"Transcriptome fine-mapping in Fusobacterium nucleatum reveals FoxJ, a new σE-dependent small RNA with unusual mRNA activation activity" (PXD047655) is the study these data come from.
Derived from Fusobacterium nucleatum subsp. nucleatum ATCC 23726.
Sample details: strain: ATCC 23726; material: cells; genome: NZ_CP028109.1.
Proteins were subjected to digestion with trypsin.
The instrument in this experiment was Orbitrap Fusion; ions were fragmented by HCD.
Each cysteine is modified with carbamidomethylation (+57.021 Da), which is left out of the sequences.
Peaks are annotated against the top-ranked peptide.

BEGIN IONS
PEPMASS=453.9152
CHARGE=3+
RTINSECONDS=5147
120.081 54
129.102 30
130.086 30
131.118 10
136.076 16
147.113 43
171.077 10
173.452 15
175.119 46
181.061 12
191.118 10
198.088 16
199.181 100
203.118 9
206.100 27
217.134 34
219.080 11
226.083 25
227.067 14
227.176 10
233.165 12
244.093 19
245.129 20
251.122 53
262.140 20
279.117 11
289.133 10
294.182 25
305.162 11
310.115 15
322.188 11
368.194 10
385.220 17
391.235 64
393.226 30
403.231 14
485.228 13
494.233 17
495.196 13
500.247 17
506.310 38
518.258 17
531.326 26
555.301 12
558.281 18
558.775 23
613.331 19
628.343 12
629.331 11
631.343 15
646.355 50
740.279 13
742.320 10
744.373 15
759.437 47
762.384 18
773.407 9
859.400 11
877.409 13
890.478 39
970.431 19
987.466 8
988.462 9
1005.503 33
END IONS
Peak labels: 147.113 [y1 +K] | 262.140 [y2 +D] | 531.326 [y4 +RL] | 646.355 [y5 +D] | 759.437 [y6 +I] | 890.478 [y7 +M] | 1005.503 [y8 +D] | 227.176 [b2 +LI] | 129.102 [y1-H2O] | 130.086 [y1-NH3] | 628.343 [y5-H2O] | 629.331 [y5-NH3] | 558.281 [y9-H2O^2] | 558.775 [y9-NH3^2] | 199.181 [a2] | 385.220 [int IDR] | 500.247 [int DRLD]
Call: LIQDMIDRLDK
Match confidence: 50%
Not ruled out: IIQDMIDRLDK 50%
Measured neutral mass: 1358.724 Da